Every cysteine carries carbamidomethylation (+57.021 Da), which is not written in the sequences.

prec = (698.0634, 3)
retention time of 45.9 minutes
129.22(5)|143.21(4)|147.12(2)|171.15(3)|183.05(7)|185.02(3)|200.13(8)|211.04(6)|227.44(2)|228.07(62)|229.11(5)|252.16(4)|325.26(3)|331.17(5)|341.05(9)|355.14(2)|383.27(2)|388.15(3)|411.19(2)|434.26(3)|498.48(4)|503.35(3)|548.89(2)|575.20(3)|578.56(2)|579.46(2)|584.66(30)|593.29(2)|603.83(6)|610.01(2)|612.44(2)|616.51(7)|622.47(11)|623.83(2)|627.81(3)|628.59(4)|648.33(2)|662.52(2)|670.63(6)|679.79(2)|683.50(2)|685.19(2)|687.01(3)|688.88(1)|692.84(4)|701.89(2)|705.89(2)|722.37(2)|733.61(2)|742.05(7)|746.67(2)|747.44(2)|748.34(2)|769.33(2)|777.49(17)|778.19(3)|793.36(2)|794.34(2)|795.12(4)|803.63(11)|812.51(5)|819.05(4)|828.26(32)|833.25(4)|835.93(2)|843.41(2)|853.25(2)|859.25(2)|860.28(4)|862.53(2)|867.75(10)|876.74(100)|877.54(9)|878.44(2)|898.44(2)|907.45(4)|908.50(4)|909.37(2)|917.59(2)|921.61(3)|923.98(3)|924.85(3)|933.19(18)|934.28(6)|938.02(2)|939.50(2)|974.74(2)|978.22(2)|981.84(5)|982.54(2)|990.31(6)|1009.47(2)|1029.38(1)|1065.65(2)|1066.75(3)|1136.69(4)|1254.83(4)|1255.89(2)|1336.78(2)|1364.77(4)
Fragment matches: 388.15 y3 +KLK | 503.35 y4 +D | 548.89 y9^2 | 1254.83 y11 +SA | 627.81 y11^2 | 742.05 y13^2 +LD | 777.49 y14^2 +A | 828.26 y15^2 +T | 876.74 y16^2 +P | 933.19 y17^2 +L | 228.07 b2 +LN | 341.05 b3 +L | 211.04 b2-17 | 200.13 a2 | 584.66 y10^2 or y16^3 | 622.47 b12-18^2 or y17^3 | 867.75 y16-18^2 or y16-17^2 | 1255.89 y11 M+1
Putative peptide: LNLPTALDSAHQSKLDKLK
Assignment confidence: 99%
Modified residues: none
Explained intensity: 57%
Order taken from the database: L1-N2, L7-D8, S9-A10, H11-L15, K17-K19

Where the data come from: Sample organism: Methylorubrum extorquens PA1. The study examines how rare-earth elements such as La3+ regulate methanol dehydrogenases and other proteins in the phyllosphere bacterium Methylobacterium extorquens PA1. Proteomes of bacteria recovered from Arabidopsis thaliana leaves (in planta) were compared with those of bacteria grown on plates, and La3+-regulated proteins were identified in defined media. Sample conditions: strain: PA1; material: bacterial cells; setting: in planta (Arabidopsis thaliana phyllosphere). Proteins were proteolysed with trypsin. Instrument: Orbitrap Fusion; fragmentation: HCD. Expect fragment mass errors of up to 0.5 m/z.